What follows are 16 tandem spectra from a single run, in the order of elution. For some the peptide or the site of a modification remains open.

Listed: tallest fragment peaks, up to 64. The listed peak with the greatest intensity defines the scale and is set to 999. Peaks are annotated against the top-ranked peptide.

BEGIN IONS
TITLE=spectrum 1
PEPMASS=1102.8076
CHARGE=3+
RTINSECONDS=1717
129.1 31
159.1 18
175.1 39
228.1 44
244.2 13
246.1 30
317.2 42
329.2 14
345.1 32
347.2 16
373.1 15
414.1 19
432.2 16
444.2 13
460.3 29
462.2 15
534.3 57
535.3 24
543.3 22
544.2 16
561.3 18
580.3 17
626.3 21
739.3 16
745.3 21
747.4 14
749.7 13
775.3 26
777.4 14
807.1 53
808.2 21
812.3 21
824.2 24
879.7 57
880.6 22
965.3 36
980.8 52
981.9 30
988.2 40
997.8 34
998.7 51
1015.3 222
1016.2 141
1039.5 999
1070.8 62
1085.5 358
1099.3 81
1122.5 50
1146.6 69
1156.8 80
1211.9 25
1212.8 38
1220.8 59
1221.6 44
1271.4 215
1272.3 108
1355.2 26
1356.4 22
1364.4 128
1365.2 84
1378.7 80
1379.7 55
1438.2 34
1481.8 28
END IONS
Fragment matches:
y1+ +R 175.1
y5+ 534.3
y14++ 812.3
y17++ +ENE 998.7
y19++ +SD 1099.3
y22++ +TQD 1271.4
y23++ +W 1364.4
y24++ +F 1438.2
y25++ +S 1481.8
y25+++ 988.2
b3+ +STG 246.1
b4+ +V 345.1
b5+ +S 432.2
y4-NH3+ 460.3
y26-H2O+++ 1015.3
b3-H2O+ 228.1
a4+ 317.2
y20++ or b20++ 1156.8
immonium W 159.1
y5+ isotope 535.3
Ranked matches:
- STGVSFWTQDSDENEQERQ[Deamidated]SDTEDGSSKR, probability 0.45
- STGVSFWTQDSDENEQ[Deamidated]ERQSDTEDGSSKR, probability 0.20
- STGVSFWTQDSDENEQERQSDTEDGSSKR via the M+1 peak, probability 0.05
- anything else, probability 0.30

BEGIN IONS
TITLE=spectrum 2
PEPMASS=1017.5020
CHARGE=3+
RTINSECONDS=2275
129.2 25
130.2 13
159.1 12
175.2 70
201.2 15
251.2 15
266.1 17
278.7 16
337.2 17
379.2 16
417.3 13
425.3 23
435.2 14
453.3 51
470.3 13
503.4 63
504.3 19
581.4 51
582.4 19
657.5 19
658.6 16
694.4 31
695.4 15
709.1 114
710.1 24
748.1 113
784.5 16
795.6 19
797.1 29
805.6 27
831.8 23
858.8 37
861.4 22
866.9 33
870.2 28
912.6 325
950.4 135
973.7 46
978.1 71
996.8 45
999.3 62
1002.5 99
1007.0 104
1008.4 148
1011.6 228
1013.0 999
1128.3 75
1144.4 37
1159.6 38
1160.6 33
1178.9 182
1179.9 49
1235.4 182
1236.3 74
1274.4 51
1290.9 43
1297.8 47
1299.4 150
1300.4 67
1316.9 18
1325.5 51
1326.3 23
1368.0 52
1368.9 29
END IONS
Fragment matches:
y4+ 503.4
y13++ 748.1
y17++ 999.3
y18+++ +Q 709.1
y20++ +TM 1178.9
y21++ +L 1235.4
y22++ +Q 1299.4
y22+++ 866.9
y23+++ +H 912.6
y24+++ +I 950.4
b4+ 453.3
b5+ +Q 581.4
b6+ +L 694.4
y14-H2O++ 797.1
b17-H2O++ 973.7
a4+ 425.3
prec-H2O+++ 1011.6
y4+ isotope 504.3
b5+ isotope 582.4
b6+ isotope 695.4
Ranked matches:
- TTIHQLTMQKEEDTSGYRAQ[Deamidated]IDNLTR, probability 0.50
- TTIHQLTMQ[Deamidated]KEEDTSGYRAQIDNLTR, probability 0.10
- TTIHQLTMQKEEDTSGYRAQIDN[Deamidated]LTR, probability 0.10
- anything else, probability 0.30

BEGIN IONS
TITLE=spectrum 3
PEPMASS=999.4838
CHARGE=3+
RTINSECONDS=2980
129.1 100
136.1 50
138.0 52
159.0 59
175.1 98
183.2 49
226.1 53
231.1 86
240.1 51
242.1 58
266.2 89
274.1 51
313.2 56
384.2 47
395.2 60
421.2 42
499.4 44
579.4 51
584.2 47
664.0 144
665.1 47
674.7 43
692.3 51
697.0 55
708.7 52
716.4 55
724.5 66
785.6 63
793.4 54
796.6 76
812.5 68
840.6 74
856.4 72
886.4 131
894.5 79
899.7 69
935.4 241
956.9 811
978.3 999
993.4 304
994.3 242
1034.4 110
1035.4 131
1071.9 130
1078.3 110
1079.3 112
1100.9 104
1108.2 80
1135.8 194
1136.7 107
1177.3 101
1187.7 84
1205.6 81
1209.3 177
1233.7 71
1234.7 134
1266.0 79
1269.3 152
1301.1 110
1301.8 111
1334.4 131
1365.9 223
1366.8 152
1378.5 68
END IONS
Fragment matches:
y1+ +R 175.1
y3++ +SC 183.2
y6+ +QAQ 692.3
y18++ 978.3
y19++ +L 1034.4
y21++ +SD 1135.8
y22++ +M[Oxidation] 1209.3
y24++ +AL 1301.1
y25++ +E 1365.9
y26+++ +H 956.9
b2+ +KH 266.2
b3+ +E 395.2
b5+ +AL 579.4
b20-H2O++ 1079.3
prec-H2O+++ 993.4
immonium Y 136.1
Ranked matches:
- KHEALM[Oxidation]SDLSAYGSSIQALREQAQSCR via the M+1 peak, probability 0.35
- anything else, probability 0.65

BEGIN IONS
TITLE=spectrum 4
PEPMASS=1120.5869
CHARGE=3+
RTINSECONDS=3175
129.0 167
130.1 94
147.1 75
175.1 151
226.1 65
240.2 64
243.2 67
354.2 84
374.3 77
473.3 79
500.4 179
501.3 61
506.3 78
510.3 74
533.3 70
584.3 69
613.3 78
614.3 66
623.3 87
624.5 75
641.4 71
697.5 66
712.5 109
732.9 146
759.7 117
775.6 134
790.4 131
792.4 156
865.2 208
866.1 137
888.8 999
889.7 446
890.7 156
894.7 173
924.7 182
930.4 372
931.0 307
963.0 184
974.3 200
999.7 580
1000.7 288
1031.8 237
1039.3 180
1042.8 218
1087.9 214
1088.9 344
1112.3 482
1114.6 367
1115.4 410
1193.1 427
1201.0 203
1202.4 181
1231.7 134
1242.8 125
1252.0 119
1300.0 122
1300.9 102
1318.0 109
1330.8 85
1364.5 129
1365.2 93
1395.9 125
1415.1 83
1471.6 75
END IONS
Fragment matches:
y1+ +K 147.1
y3+ +QV 374.3
y4+ +V 473.3
y12++ 732.9
y16++ 924.7
y22++ 1231.7
y24++ +EH 1364.5
y28+++ 1042.8
b5+ 533.3
b9++ 500.4
b22++ 1202.4
b23++ +V 1252.0
y1-H2O+ 129.0
y5-H2O+ 584.3
y6-H2O+ 712.5
b22-H2O++ 1193.1
b23-H2O++ 1242.8
b9+ or y27+++ 999.7
prec-H2O+++ 1114.6
Ranked matches:
- SFQGLVEHTAAQKDVVQGHLQ[Deamidated]QVQQEVQVK, probability 0.20
- SFQGLVEHTAAQKDVVQGHLQQ[Deamidated]VQQEVQVK, probability 0.15
- SFQGLVEHTAAQKDVVQ[Deamidated]GHLQQVQQEVQVK, probability 0.05
- anything else, probability 0.60

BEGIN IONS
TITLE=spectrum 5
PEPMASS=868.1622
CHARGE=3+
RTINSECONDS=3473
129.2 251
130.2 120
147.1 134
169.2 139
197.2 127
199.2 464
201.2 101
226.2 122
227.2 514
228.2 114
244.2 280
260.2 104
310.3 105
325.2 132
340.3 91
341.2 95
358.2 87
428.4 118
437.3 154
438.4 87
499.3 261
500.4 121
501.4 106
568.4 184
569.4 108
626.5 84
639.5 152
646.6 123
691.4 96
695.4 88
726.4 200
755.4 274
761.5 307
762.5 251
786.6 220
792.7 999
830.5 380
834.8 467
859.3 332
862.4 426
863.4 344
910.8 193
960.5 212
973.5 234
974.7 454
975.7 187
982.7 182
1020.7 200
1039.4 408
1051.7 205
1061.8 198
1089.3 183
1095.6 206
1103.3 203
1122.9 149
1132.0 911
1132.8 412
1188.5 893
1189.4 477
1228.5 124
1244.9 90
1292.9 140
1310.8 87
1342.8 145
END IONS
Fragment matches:
y1+ +K 147.1
y2+ +L 260.2
y17++ 974.7
y18++ +E 1039.4
y19++ +Q 1103.3
y20++ +G 1132.0
y21++ +L 1188.5
y21+++ 792.7
y22++ +L 1244.9
y22+++ 830.5
b2+ +LL 227.2
b3+ +L 340.3
b22++ 1228.5
y1-H2O+ 129.2
a2+ 199.2
Ranked matches:
- LLLGQEEGLRHGLEAQVKELQLK via the M+1 peak, probability 0.65
- LLLGQEEGLRHGLEAQ[Deamidated]VKELQLK, probability 0.15
- anything else, probability 0.20

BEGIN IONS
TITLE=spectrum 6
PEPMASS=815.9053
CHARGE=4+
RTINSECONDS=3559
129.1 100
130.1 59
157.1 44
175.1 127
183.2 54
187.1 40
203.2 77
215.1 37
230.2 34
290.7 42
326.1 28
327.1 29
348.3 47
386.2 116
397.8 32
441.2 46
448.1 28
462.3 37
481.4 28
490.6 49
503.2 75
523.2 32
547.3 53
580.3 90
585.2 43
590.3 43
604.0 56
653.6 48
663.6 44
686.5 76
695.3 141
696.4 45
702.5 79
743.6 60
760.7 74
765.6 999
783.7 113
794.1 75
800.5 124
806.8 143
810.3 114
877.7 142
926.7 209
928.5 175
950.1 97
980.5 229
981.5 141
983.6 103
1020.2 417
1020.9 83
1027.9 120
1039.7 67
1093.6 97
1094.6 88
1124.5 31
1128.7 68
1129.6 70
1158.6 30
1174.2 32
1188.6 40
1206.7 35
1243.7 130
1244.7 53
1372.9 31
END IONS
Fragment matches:
y1+ +R 175.1
y3+ +PN 386.2
y4+ +H 523.2
y5+ +G 580.3
y5++ 290.7
y6+ +D 695.3
y6++ 348.3
y7++ +V 397.8
y8++ +E 462.3
y9+ +G 980.5
y10+ +L 1093.6
y10++ 547.3
y11+ +L 1206.7
y11++ 604.0
y26+++ 950.1
y28+++ +PL 1020.2
b2+ +TT 203.2
b19++ 1027.9
y1-H2O+ 157.1
y6+ isotope 696.4
y9+ isotope 981.5
Ranked matches:
- TTPLDDKLMASVHQSQSDVLLGEVDGHPNR via the M+1 peak, probability 0.80
- anything else, probability 0.20

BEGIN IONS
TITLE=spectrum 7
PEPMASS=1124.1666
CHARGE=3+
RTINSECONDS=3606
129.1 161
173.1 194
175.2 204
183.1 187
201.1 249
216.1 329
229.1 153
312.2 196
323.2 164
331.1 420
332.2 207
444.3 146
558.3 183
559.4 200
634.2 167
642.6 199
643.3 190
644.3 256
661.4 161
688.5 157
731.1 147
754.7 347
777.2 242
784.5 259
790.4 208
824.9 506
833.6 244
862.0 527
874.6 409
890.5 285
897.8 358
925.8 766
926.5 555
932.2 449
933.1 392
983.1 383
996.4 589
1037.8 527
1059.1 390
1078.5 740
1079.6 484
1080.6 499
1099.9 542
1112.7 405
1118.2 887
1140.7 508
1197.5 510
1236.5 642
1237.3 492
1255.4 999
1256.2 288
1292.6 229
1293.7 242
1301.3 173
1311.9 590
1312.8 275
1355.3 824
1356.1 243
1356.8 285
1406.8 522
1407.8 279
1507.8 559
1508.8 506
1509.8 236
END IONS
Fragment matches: nothing assigned
Ranked matches: not identified

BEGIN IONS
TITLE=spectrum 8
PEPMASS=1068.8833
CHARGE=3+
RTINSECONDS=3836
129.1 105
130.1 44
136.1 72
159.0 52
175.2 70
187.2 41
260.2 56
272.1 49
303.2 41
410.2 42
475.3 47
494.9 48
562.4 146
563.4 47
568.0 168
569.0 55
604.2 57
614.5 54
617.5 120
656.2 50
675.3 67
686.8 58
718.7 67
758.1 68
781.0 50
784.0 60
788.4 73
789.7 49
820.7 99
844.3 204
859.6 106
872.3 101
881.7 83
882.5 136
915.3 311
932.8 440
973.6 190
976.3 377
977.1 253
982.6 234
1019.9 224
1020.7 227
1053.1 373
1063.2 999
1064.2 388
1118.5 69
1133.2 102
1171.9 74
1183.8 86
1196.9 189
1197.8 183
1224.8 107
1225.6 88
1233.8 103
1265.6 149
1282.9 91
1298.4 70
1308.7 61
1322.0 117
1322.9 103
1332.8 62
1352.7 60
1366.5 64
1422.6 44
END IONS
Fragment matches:
y2+ +LK 260.2
y4+ +NT 475.3
y5+ +S 562.4
y6+ +L 675.3
y11+ 1224.8
b3+ +YMD 410.2
b17++ 1019.9
b19++ +VQ 1133.2
b20++ +Q 1196.9
b21++ +H 1265.6
b21+++ 844.3
b22++ +L 1322.0
b24++ +SN 1422.6
y1-H2O+ 129.1
y14-H2O++ 781.0
y23-H2O++ 1332.8
y16++ or y24+++ 932.8
prec-H2O+++ 1063.2
y5+ isotope 563.4
y11+ isotope 1225.6
Ranked matches:
- YMDLAEN[Deamidated]ARFEREQLLGVQQHLSNTLK, probability 0.35
- YMDLAENARFEREQLLGVQQHLSNTLK via the M+1 peak, probability 0.25
- YMDLAENARFEREQ[Deamidated]LLGVQQHLSNTLK, probability 0.10
- anything else, probability 0.30

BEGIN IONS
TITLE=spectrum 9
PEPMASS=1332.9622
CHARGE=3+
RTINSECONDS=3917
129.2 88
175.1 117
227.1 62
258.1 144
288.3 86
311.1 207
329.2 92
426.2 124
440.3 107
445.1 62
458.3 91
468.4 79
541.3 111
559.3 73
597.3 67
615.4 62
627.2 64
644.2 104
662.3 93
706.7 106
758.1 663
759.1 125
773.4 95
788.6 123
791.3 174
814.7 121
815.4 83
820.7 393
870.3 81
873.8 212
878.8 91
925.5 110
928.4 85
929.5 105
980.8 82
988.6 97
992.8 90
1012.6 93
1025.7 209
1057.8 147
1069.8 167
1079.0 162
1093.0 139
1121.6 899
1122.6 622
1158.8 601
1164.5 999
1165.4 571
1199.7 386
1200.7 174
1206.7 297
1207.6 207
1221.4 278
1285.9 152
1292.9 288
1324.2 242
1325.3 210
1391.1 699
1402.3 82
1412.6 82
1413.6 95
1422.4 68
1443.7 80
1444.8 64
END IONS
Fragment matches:
y14++ 758.1
y17++ +VEL 928.4
y19++ +EE 1057.8
y20++ +A 1093.0
y23++ +QGA 1221.4
y24++ +E 1285.9
y26++ +PL 1391.1
b3+ +EAQ 329.2
b4+ +E 458.3
b5+ +T 559.3
b6+ +C 662.3
b7+ +E 791.3
y1-H2O+ 129.2
b3-H2O+ 311.1
b4-H2O+ 440.3
b5-H2O+ 541.3
b6-H2O+ 644.2
b7-H2O+ 773.4
b8-H2O+ 870.3
y23+++ or y15++ 814.7
Ranked matches:
- EAQETCEPEAQPLEQGAAEEVELPGTEERPVLSSQSK via the M+1 peak, probability 0.85
- anything else, probability 0.15
PTMs: none; Molecular formula: C166H267N45O67S

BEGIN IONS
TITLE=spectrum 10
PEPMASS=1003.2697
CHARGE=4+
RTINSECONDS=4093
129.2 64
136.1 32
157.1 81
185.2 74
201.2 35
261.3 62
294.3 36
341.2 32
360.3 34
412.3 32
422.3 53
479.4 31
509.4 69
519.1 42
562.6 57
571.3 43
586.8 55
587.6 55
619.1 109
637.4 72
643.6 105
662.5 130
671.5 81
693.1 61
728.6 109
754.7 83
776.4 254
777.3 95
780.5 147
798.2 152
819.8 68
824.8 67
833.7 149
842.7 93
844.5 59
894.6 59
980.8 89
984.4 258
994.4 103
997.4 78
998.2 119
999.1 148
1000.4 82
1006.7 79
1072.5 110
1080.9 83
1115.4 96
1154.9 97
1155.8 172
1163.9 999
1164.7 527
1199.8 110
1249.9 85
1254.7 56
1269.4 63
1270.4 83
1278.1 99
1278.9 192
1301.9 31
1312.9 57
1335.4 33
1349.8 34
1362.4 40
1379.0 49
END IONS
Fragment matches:
y2+ +NK 261.3
y3+ +V 360.3
y5+ +NY 637.4
y9+ 1072.5
y19++ 1115.4
y20++ +P 1163.9
y20+++ 776.4
y22++ +TA 1249.9
y23++ +G 1278.1
b2+ +SP 185.2
b5+ +PVQ 509.4
b8+ +PHT 844.5
b11++ +PVT 571.3
b12+ +I 1254.7
b13++ +S 671.5
b17++ 842.7
y1-H2O+ 129.2
a2+ 157.1
y22+++ or b17-H2O++ 833.7
immonium Y 136.1
Ranked matches:
- SPPVQPHTPVTISLGTAPSLQNNQPVEFNHAINYVNK via the M+1 peak, probability 0.20
- SPPVQPHTPVTISLGTAPSLQNN[Deamidated]QPVEFNHAINYVNK, probability 0.20
- SPPVQPHTPVTISLGTAPSLQNNQ[Deamidated]PVEFNHAINYVNK, probability 0.15
- SPPVQPHTPVTISLGTAPSLQNNQPVEFN[Deamidated]HAINYVNK, probability 0.10
- anything else, probability 0.35

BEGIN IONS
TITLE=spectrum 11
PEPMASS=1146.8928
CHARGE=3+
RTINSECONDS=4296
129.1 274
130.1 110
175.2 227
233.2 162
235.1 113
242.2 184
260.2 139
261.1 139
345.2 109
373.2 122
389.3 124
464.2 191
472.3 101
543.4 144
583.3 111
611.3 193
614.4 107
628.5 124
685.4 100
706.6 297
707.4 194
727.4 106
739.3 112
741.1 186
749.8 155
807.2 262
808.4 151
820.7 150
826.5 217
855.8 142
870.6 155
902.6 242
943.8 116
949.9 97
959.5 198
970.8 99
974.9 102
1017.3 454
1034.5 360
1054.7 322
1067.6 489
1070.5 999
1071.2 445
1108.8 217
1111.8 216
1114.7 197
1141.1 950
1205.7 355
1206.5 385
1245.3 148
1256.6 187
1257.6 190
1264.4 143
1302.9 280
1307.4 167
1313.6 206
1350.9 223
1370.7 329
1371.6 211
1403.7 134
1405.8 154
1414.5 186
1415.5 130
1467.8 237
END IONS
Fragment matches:
y1+ +R 175.2
y7+ 902.6
y8+ +G 959.5
y11+ +PAE 1256.6
y13+ +GG 1370.7
y27++ 1414.5
b4+ 464.2
b5+ +F 611.3
b6+ +Q 739.3
b7+ +S 826.5
b15++ 807.2
b18++ +DVL 970.8
b19++ +K 1034.5
b7-H2O+ 808.4
a5+ 583.3
y30+++ or y9-H2O+ 1070.5
y12+ or b12+ 1313.6
y13+ isotope 1371.6
Ranked matches:
- DNPHFQSGETSIVISDVLKGGPAEGQLQENDR via the M+1 peak, probability 0.90
PTMs: none; Molecular formula: C145H229N43O54

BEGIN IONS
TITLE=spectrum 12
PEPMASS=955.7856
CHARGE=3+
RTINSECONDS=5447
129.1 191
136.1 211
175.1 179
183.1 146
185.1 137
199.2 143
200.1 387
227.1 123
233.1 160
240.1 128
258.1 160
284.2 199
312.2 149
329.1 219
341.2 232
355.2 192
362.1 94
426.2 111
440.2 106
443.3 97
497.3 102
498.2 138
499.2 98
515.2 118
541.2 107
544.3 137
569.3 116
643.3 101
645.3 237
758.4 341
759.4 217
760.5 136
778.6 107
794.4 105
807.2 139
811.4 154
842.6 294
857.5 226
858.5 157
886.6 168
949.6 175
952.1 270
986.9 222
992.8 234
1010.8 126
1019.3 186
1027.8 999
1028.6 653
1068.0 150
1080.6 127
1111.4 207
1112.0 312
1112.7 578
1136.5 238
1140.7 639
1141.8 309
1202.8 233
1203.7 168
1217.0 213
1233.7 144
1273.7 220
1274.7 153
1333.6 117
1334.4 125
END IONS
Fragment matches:
y1+ +R 175.1
y2+ +H 312.2
y3+ +M 443.3
y4+ +T 544.3
y5+ +T 645.3
y6+ +L 758.4
y7+ +V 857.5
y11+ 1273.7
y17++ 886.6
y19++ +PW 1027.8
y21++ +PA 1112.0
y22++ +G 1140.7
y24++ +DA 1233.7
y26++ +EA 1333.6
b2+ +AQ 200.1
b3+ +E 329.1
b5+ +AD 515.2
b7+ +AG 643.3
b9+ +PA 811.4
y3-NH3+ 426.2
b2-NH3+ 183.1
b5-H2O+ 497.3
b5-NH3+ 498.2
b9-NH3+ 794.4
y6+ isotope 759.4
y7+ isotope 858.5
y11+ isotope 1274.7
Ranked matches:
- AQEADAGPAPWASGPN[Deamidated]AACELVLTTMHR, probability 0.70
- anything else, probability 0.30

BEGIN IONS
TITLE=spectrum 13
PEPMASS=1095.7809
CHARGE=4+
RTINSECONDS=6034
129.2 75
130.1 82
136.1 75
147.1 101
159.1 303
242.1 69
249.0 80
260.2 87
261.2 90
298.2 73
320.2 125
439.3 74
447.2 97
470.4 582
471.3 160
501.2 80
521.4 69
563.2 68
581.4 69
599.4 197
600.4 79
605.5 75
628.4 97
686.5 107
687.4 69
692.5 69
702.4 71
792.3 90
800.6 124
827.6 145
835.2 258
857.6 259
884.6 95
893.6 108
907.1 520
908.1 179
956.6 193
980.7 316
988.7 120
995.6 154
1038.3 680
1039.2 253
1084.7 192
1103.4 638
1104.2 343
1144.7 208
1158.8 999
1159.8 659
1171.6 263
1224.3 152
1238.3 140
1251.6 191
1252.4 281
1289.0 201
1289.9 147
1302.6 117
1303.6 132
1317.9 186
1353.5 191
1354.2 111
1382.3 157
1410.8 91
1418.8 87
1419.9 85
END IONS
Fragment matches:
y1+ +K 147.1
y2+ +L 260.2
y4+ +PL 470.4
y5+ +E 599.4
y7+ +DI 827.6
y8+ +E 956.6
y9+ +Q 1084.7
y10+ +S 1171.6
y11+ +M 1302.6
b3+ +AAV 242.1
b6+ +AAH 521.4
b6++ 261.2
b15++ 800.6
b16++ +N 857.6
b17++ +V 907.1
b18++ +F 980.7
b19++ +D 1038.3
b19+++ 692.5
b21++ +LQ 1158.8
b22++ +W 1251.6
y1-H2O+ 129.2
y1-NH3+ 130.1
y5-H2O+ 581.4
immonium W 159.1
y4+ isotope 471.3
y5+ isotope 600.4
Ranked matches:
- AAVAAHIQEVTHNQENVFDLQWMEVTDMSQEDIEPLLK via the M+1 peak, probability 0.80
- anything else, probability 0.20

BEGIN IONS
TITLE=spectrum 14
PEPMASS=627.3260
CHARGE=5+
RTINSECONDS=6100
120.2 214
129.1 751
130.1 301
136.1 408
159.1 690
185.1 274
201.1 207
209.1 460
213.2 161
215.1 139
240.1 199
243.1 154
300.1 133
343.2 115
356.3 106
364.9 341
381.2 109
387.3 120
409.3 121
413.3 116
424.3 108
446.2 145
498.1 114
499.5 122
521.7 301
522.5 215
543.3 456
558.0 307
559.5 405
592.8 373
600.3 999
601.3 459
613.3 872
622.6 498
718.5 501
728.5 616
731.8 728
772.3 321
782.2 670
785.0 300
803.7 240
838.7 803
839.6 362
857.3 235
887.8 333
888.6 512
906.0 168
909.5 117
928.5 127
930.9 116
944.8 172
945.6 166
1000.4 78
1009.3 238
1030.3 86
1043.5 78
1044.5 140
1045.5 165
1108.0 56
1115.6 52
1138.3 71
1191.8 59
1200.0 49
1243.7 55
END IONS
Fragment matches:
y3+ +PAR 343.2
y4+ +C 446.2
y5+ +P 543.3
y6+ +G 600.3
y7+ +K 728.5
y7++ 364.9
y8+ +E 857.3
y9+ +W 1043.5
y10++ +A 558.0
y11+ +E 1243.7
y11++ 622.6
y14++ +LVL 785.0
y19++ 1108.0
y20+++ +V 772.3
b2+ +AH 209.1
b4+ +GD 381.2
b8++ 409.3
b14++ 782.2
b14+++ 521.7
b15++ +L 838.7
b15+++ 559.5
b16++ +V 887.8
b17++ +L 944.8
b18++ +E 1009.3
b19++ +A 1044.5
immonium Y 136.1
immonium W 159.1
y6+ isotope 601.3
Ranked matches:
- AHGDEGLHVDRLVYLVLEAWEKGPCPAR via the M+2 peak, probability 0.99
PTMs: none; Molecular formula: C140H216N40O40S

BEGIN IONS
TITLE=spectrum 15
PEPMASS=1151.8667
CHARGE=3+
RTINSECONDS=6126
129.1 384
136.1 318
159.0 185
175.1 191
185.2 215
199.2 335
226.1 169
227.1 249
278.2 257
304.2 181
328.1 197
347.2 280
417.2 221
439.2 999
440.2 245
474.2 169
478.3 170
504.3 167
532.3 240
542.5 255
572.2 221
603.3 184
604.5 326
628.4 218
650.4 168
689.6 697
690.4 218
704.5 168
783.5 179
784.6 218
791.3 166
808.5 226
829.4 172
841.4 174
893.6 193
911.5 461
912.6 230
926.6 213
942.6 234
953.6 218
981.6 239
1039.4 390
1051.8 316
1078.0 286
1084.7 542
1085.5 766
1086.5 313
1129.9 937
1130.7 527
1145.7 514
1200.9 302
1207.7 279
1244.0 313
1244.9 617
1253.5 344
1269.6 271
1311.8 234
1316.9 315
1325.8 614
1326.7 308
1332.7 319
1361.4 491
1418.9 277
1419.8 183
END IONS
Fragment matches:
y1+ +R 175.1
y3+ +YT 439.2
y6+ +LQC 783.5
y8+ +GA 911.5
y9+ +Q 1039.4
y11+ +DV 1253.5
y16+++ 628.4
y19++ +GNT 1078.0
y21++ +NM 1200.9
y22++ +S 1244.0
y23++ +Y 1325.8
y24++ +A 1361.4
y25++ +D 1418.9
b22++ 1207.7
prec-H2O+++ 1145.7
immonium Y 136.1
y3+ isotope 440.2
y8+ isotope 912.6
Ranked matches:
- ISPTFADAYSNMGNTLKEMQDVQGALQCYTR via the M+1 peak, probability 0.30
- ISPTFADAYSN[Deamidated]MGNTLKEMQDVQGALQCYTR, probability 0.30
- ISPTFADAYSNMGNTLKEMQ[Deamidated]DVQGALQCYTR, probability 0.15
- ISPTFADAYSNMGN[Deamidated]TLKEMQDVQGALQCYTR, probability 0.05
- anything else, probability 0.20

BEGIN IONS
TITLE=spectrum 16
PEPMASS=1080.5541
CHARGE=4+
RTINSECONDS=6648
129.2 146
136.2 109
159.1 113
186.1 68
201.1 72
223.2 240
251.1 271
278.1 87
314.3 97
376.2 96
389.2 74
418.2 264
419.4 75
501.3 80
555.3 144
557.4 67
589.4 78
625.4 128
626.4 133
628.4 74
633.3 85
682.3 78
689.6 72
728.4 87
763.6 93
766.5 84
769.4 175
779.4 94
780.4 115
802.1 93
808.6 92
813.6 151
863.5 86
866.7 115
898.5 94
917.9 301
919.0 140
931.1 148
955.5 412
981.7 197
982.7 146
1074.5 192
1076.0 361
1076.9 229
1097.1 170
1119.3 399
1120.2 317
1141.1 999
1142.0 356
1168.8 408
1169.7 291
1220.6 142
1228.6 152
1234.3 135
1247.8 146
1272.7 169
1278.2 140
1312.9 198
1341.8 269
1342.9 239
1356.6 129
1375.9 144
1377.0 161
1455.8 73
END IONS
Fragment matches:
y4+ 418.2
y5+ +H 555.3
y5++ 278.1
y7+ +TL 769.4
y13+ 1341.8
b2+ +HI 251.1
b6+ 625.4
b14++ 766.5
b15++ +A 802.1
b16++ +E 866.7
b17++ +E 931.1
b18++ +T 981.7
b20++ +FQ 1119.3
b21++ +V 1168.8
b23++ +TG 1247.8
b25++ +QQ 1375.9
b25+++ 917.9
b26+++ +I 955.5
y1-H2O+ 129.2
a2+ 223.2
prec-H2O++++ 1076.0
y4+ isotope 419.4
y13+ isotope 1342.9
Ranked matches:
- HISGTEPLEITCIHAEETFQVTGQQIISAAETLTLHPSSK via the M+2 peak, probability 0.85
- anything else, probability 0.15
PTMs: none; Molecular formula: C188H302N50O64S

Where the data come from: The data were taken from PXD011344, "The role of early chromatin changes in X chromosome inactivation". The sample is from Mus musculus. Experimental condition: strain: TX1072 female embryonic stem cell line or derived clone; material: embryonic stem cell nuclear extract; extract: anti-FLAG immunoprecipitation, on-bead digest. Protein digestion was performed with trypsin. The mass spectrometer used was Orbitrap Fusion, with HCD as the fragmentation method. The fragment scans are low resolution (about ±0.5 m/z).